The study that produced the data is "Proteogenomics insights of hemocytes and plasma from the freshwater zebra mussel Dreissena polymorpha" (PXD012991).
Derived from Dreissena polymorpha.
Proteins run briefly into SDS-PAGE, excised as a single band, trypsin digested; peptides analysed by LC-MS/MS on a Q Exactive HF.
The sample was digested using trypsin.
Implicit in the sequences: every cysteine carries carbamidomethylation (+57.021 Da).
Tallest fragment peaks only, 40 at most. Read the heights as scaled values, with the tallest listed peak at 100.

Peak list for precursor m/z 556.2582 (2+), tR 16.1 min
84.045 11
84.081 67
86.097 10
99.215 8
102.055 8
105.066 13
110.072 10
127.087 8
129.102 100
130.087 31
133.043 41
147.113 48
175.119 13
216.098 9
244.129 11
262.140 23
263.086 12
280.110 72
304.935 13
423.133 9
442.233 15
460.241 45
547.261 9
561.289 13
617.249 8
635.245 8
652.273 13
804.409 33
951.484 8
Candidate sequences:
* CFDKTPTDK (prob. 99%)
Calculated monoisotopic mass: 1110.5016 Da
Error: +0.3 ppm
Intensity explained: 80%
Backbone bonds with an ion: 7 of 8
Organism: Dreissena polymorpha
Precursor neutral mass: 1110.502 Da
Explained peaks: 84.081 (imm(K-NH3)), 129.102 (y1-H2O), 130.087 (y1-NH3), 133.043 (a1), 147.113 (y1), 244.129 (y2-H2O), 262.140 (y2), 280.110 (a2), 423.133 (b3), 442.233 (y4-H2O), 460.241 (y4), 561.289 (y5), 635.245 (b5-NH3), 652.273 (b5), 804.409 (y7), 951.484 (y8)